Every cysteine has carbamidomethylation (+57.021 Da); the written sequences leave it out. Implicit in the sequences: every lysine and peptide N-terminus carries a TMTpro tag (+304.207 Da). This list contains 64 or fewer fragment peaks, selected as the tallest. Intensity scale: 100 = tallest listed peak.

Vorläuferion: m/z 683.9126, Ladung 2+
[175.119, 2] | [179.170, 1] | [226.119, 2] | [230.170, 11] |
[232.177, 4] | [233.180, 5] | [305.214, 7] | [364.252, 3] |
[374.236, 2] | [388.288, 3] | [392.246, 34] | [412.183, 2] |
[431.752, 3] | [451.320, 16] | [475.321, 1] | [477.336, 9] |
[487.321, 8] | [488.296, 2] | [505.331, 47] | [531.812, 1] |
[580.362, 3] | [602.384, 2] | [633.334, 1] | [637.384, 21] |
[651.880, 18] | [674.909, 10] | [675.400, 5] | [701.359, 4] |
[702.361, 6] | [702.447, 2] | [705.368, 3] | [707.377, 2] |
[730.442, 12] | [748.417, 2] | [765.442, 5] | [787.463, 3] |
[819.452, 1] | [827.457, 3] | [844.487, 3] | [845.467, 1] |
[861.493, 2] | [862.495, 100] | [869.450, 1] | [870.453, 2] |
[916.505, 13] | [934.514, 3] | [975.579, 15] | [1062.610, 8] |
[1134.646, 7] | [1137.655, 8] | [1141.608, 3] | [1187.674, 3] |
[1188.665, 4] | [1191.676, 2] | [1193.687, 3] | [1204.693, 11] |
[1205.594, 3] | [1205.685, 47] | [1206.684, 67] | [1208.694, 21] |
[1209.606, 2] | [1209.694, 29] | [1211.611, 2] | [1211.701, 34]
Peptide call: SLPQGEK, secure
Modified residues: only the fixed ones | Chemical formula: C48[13C]14H105N11[15N]4O18 | Monoisotopic mass: 1365.8113 Da | Mass error: -0.5 ppm | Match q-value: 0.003 | Neutral mass: 1365.811 Da | Cleavage: one end was not made by the enzyme | Order not fixed by the main ion series: none
Peak assignments:
451.32,y1
580.36,y2
637.38,y3
765.44,y4
862.50,y5
431.75,y5 2+
975.58,y6
488.30,y6 2+
392.25,b1
505.33,b2
602.38,b3
730.44,b4
787.46,b5
916.51,b6
748.42,y4-NH3
844.49,y5-H2O
845.47,y5-NH3
487.32,b2-H2O
364.25,a1
477.34,a2
702.45,a4
674.91,precursor-H2O 2+
675.40,precursor-NH3 2+
226.12,internal PQ
412.18,internal PQGE
305.21,tag ion

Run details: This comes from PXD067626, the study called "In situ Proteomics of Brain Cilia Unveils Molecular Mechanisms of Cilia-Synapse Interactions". The sample was obtained from Mus musculus. Sample details: extract: streptavidin-enriched biotinylated proteins; fraction: fraction 12. Proteolysis was carried out with trypsin. Peptides were fragmented with HCD.